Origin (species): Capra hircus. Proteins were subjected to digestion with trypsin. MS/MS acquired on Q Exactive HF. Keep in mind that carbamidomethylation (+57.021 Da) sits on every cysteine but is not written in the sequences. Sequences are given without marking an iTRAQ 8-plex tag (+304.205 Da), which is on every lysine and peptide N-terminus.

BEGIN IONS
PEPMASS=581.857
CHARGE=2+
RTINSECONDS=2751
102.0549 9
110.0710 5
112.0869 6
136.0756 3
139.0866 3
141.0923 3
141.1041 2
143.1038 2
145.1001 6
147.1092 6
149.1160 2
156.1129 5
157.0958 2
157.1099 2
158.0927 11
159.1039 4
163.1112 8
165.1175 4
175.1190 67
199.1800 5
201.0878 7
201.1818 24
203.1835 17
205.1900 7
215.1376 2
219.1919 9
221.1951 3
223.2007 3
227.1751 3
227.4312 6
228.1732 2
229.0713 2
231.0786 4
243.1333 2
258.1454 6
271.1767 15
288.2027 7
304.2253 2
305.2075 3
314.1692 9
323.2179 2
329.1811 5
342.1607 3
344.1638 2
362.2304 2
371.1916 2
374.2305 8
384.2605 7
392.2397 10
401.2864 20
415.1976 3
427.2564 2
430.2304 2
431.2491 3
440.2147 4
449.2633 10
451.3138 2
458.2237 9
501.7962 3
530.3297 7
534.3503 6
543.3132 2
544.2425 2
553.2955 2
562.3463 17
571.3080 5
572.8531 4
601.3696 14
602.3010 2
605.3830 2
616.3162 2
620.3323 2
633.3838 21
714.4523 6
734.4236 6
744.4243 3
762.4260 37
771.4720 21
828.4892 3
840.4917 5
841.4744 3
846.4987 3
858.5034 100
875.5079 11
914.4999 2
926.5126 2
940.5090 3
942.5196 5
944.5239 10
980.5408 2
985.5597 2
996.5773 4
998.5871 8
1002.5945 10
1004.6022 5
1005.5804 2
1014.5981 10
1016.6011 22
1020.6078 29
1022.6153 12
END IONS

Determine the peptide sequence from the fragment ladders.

Since the precursor at m/z 581.857 has charge 2+, its neutral mass is 1161.699 Da.

The y series goes from the C-terminus, and its starting value is water plus a proton (19.018):
y1 175.1190: +156.1012 = R
y2 288.2027: +113.0837 = L/I
y3 401.2864: +113.0837 = L/I
y4 530.3297: +129.0433 = E
y5 601.3696: +71.0399 = A
y6 714.4523: +113.0827 = L/I
y7 771.4720: +57.0197 = G
What is left from the last y ion to MH+: 391.23 = S with the terminal +304.21

b ladder from the N-terminus, baseline proton = 1.007:
b1 392.2397: +391.2324 = S with the terminal +304.21
b2 449.2633: +57.0236 = G
b3 562.3463: +113.0830 = L/I
b4 633.3838: +71.0375 = A
b5 762.4260: +129.0422 = E
b6 875.5079: +113.0819 = L/I
From the end of the b ladder to the whole peptide (MH+, less water): 269.19 = a gap, perhaps L/I + R

The matched peptide is SGLAELLR, calculated mass 1161.702 Da. Telling L from I takes more than these masses.

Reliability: high, 99%
Marked peaks:
mz,ion
102.0549,immonium E
112.0869,immonium R-17
157.1099,y1-18
158.0927,y1-17
175.1190,y1
271.1767,y2-17
288.2027,y2
314.1692,LAE internal
371.1916,GLAE internal
384.2605,y3-17
392.2397,b1
401.2864,y3
427.2564,LAEL internal
431.2491,b2-18
449.2633,b2
530.3297,y4
534.3503,a3
562.3463,b3
572.8531,prec-18^2
601.3696,y5
633.3838,b4
714.4523,y6
744.4243,b5-18
762.4260,b5
771.4720,y7
875.5079,b6